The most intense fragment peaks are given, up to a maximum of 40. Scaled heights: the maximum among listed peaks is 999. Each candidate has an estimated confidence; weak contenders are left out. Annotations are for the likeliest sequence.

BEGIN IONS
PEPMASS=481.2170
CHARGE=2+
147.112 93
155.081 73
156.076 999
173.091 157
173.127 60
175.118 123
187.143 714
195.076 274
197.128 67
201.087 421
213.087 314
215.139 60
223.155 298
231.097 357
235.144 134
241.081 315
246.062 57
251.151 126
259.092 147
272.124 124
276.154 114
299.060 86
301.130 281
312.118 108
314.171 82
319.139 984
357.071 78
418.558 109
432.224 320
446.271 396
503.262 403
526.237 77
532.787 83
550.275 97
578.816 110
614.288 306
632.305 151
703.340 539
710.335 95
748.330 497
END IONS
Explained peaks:
156.076  y1
173.091  internal-EA-28
201.087  internal-EA
231.097  a2
241.081  b2-18
259.092  b2
272.124  internal-AEA
301.130  y2-18
312.118  b3-18
314.171  internal-EAL
319.139  y2
432.224  y3
503.262  y4
614.288  y5-18
632.305  y5
703.340  y6
Ranking:
1) EEAEALYH	0.99
Modifications: none
Monoisotopic mass: 960.4189 Da
Backbone bonds with an ion: 6 of 7
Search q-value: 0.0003
From protein: Keratin, type II cytoskeletal 2 epidermal (KRT2, P35908)
Location: 365-372
Species: Homo sapiens
Cleavage: one end was not made by the enzyme
Order taken from the database: none

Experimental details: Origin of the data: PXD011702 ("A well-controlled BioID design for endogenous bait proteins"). Taxonomy: Homo sapiens. Experimental condition: strain: HCT116; material: cells; treatment: doxorubicin and biotin; dose: doxorubicin 1 µM; biotin 50 µM; time: 24 h; medium: McCoy's 5A with dialyzed FBS; extract: streptavidin enrichment of biotinylated proteins. The protein sample was treated with trypsin for digestion. Instrument | Q Exactive. Note that fragments of known charge are reported as if singly charged.